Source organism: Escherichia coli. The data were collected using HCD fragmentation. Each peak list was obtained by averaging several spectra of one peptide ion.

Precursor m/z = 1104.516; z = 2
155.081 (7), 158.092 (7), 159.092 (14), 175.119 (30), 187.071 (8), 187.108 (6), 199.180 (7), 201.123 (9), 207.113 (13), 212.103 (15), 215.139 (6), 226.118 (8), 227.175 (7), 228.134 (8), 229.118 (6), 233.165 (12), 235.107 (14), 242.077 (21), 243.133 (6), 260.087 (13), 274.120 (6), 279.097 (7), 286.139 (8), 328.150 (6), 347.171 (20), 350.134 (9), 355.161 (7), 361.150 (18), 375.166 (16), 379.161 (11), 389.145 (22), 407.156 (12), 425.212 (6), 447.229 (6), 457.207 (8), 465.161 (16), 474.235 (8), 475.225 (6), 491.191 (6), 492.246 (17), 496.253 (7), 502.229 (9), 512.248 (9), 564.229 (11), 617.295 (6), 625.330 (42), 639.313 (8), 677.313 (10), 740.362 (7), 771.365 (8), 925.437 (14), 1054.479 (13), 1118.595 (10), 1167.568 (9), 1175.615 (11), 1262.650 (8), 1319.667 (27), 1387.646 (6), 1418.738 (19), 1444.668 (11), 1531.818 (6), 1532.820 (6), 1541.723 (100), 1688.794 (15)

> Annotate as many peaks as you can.
y1+ (175.119); y3+ (425.212); y4+ (512.248); y5+ (625.330); y6+ (740.362); y8+ (925.437); y9+ (1054.479); y10+ (1167.568); y12+ (1387.646); y13+ (1444.668); y14+ (1541.723); y14++ (771.365); y15+ (1688.794); b3+ (260.087); b4+ (407.156); y1-NH3+ (158.092); b3-H2O+ (242.077); b4-H2O+ (389.145); b5-H2O+ (502.229); a4+ (379.161); int. PG (155.081); int. AD (187.071); int. LS (201.123); int. SF-CO (207.113); int. PGG (212.103); int. IE-CO (215.139); int. DL (229.118); int. SF (235.107); int. IE (243.133); int. PGGY (375.166); int. PGGYIE (617.295)

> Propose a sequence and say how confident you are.
N(+0.98)GSFLFPGGYIENADLSSYR [firm, 99%]

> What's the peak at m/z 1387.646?
Identity of m/z 1387.646: y12+ - the last 12 residues (GYIENADLSSYR), charge 1+.